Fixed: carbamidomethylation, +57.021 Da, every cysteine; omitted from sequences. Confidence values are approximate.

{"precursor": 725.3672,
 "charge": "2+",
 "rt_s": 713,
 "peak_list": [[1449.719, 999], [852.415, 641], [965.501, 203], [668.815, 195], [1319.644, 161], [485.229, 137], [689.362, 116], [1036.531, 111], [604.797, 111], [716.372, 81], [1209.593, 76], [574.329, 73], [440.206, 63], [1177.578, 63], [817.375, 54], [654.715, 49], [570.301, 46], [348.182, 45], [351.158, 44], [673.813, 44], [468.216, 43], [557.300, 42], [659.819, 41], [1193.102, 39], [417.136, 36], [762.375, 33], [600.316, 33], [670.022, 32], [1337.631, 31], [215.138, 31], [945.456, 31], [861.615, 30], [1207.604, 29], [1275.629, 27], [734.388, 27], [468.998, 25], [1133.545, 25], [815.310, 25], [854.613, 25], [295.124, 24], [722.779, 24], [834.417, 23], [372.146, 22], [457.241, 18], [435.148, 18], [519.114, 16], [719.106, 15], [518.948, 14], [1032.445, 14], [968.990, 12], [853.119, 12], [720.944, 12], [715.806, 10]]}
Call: IEGNAIYDSSKPR (0.99)
Monoisotopic mass: 1448.7260 Da
Precursor mass error: -4.2 ppm
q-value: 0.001
Measured neutral mass: 1448.720 Da
Order taken from the database: G3-N4, S9-P12
Annotated peaks:
574.329 → y5
689.362 → y6
852.415 → y7
965.501 → y8
1036.531 → y9
1207.604 → y11
668.815 → y12²⁺
485.229 → b5
1275.629 → b12
557.300 → y5-NH3
834.417 → y7-H2O
1133.545 → y10-NH3
1319.644 → y12-NH3
659.819 → y12-H2O²⁺
468.216 → b5-NH3
1032.445 → b10-H2O
215.138 → a2
457.241 → a5
716.372 → precursor-H2O²⁺
1449.719 → precursor

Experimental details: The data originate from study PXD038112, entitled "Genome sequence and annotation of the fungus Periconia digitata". Biological source: Periconia digitata. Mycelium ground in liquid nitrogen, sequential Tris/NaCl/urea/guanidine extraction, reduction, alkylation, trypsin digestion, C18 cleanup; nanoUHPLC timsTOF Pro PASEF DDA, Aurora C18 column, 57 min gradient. Enzymatic digestion was performed using trypsin. Spectra from timsTOF Pro.